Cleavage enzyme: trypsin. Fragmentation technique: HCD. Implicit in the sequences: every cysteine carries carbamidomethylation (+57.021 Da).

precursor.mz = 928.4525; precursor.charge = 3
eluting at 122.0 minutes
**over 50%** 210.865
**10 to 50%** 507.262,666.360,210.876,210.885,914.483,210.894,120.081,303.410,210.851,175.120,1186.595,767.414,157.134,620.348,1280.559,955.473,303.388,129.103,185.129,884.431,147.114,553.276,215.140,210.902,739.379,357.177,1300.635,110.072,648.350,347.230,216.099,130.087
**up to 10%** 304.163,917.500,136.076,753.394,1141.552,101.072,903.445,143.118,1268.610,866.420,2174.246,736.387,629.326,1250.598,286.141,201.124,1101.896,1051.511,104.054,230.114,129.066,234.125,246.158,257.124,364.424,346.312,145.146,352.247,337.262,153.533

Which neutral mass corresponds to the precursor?
Mass (neutral) 2782.336 Da, computed as (m/z − 1.00728) × 3.

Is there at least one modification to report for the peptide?
Modifications to report: none.

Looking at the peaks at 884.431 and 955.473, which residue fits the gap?
The spacing comes out at 71.042. That corresponds to alanine (A), residue mass 71.037.

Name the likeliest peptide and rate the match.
{"HTGSGILSMANAGANTNGSQFFICTVK": "99%"}

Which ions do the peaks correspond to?
147.114  y1+ +K
347.230  y3+ +TV
507.262  y4+ +C
620.348  y5+ +I
767.414  y6+ +F
914.483  y7+ +F
1186.595  y10+ +GSQ
1300.635  y11+ +N
553.276  b6+
666.360  b7+ +L
753.394  b8+ +S
884.431  b9+ +M
955.473  b10+ +A
1268.610  b14+
129.103  y1-H2O+
130.087  y1-NH3+
648.350  b7-H2O+
866.420  b9-H2O+
1051.511  b11-H2O+
1250.598  b14-H2O+
257.124  internal ANA
101.072  immonium Q
104.054  immonium M
110.072  immonium H
120.081  immonium F